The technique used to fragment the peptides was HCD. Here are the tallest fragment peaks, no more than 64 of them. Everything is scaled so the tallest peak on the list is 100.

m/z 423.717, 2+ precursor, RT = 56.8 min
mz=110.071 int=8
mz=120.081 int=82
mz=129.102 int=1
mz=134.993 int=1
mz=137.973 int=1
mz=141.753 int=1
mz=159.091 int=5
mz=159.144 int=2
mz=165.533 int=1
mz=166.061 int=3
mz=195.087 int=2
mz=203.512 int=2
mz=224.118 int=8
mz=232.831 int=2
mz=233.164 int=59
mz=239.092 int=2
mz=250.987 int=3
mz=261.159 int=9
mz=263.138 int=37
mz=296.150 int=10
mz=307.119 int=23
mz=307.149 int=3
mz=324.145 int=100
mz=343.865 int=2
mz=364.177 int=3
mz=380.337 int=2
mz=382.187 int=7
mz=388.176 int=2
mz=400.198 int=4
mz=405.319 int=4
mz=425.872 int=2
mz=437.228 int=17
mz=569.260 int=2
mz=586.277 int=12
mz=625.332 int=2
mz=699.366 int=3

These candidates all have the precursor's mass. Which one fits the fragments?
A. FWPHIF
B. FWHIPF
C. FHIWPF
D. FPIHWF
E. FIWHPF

Select E (FIWHPF).

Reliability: very likely
Ion assignments:
mz,ion
263.138,y2 +PF
400.198,y3 +H
586.277,y4 +W
699.366,y5 +I
261.159,b2 +FI
382.187,y3-H2O
233.164,a2
296.150,int. WH-CO
324.145,int. WH
437.228,int. IWH
110.071,imm H
120.081,imm F
159.091,imm W